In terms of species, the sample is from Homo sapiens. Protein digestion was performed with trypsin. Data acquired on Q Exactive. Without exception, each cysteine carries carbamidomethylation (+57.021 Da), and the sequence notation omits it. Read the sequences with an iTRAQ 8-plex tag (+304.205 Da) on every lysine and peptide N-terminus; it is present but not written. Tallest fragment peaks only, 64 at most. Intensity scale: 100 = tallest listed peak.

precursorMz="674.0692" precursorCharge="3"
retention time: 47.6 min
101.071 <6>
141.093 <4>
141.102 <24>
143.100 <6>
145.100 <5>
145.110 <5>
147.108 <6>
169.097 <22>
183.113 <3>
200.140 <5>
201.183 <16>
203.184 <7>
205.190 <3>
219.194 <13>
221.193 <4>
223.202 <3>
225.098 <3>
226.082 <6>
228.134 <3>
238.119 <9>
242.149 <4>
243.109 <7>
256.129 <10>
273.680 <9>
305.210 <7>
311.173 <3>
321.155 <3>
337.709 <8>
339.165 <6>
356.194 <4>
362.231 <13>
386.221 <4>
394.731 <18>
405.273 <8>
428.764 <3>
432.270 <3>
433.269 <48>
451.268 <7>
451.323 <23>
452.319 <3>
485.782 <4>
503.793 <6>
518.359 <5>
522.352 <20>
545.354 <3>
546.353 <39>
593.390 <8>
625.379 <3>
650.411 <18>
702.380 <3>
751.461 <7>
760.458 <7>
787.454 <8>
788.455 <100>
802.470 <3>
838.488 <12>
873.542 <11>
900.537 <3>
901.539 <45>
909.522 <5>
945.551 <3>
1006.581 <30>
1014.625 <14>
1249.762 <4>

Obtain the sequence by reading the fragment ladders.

Given a precursor m/z of 674.0692 and a charge of 3+, the neutral mass equals 2019.186 Da.

y series, reading in from the C-terminus, initial value water plus a proton (19.018):
y2 522.352: +503.334 = possibly A + K(+304.21)
y3 593.390: +71.038 = A
y4 650.411: +57.021 = G
y5 751.461: +101.050 = T
y6 838.488: +87.027 = S
y7 909.522: +71.034 = A
y8 1006.581: +97.059 = P
Subtracting the last y ion from MH+: 1013.61 = a gap, not read here

b ladder, starting at 1.007 for a proton, read from the N-terminus:
b1 362.231: +361.224 = G with the terminal +304.21
b2 433.269: +71.038 = A
b3 546.353: +113.084 = L/I
b5 788.455: +242.102 = possibly N + Q
b6 901.539: +113.084 = L/I
b7 1014.625: +113.086 = L/I

Combined: GAL[gap 242.102]LLPASTGA[gap 503.334]. These steps give only the mass of each gap. L stands for leucine or isoleucine, which have the same mass.

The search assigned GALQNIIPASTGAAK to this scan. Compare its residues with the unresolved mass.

242.102 = QN (calculated 242.102)
503.334 = AK(+304.21) (calculated 503.337)
Its calculated mass is 2019.194 Da, and the precursor gives 2019.186.

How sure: 99%
Assigned peaks: 101.071: immonium Q, 141.102: int(PA-CO), 169.097: int(PA), 200.140: int(NI-CO), 228.134: int(NI), 238.119: int(PAS-H2O), 242.149: int(LQ), 243.109: int(QN), 256.129: int(PAS), 305.210: tag ion, 362.231: b1+, 405.273: a2+, 433.269: b2+, 503.793: y8++, 518.359: a3+, 522.352: y2+, 546.353: b3+, 593.390: y3+, 650.411: y4+, 751.461: y5+, 760.458: a5+, 788.455: b5+, 838.488: y6+, 873.542: a6+, 901.539: b6+, 909.522: y7+, 1006.581: y8+, 1014.625: b7+